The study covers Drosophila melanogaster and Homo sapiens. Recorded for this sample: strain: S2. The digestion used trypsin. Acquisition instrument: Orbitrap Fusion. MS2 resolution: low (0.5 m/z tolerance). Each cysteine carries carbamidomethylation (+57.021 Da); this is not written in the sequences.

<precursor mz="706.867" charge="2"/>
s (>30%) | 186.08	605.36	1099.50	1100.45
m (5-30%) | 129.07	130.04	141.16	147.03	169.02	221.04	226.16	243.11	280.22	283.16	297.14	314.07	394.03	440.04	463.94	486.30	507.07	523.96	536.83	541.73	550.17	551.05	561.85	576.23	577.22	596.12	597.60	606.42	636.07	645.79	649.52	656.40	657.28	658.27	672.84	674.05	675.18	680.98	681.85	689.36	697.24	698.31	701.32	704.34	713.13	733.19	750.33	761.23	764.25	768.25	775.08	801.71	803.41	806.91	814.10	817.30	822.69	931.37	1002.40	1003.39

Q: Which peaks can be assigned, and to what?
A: {"169.02": "b2-NH3", "186.08": "b2", "297.14": "b3-NH3", "314.07": "b3", "394.03": "b4-NH3", "550.17": "y10++", "576.23": "y5", "596.12": "b6", "605.36": "y11-H2O++", "704.34": "y6", "817.30": "y7", "931.37": "y8", "1002.40": "y9", "1099.50": "y10", "1100.45": "y10 isotope"}

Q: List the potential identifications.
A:
1. GQQPANLQNSTVR, 0.99

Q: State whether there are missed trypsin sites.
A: None.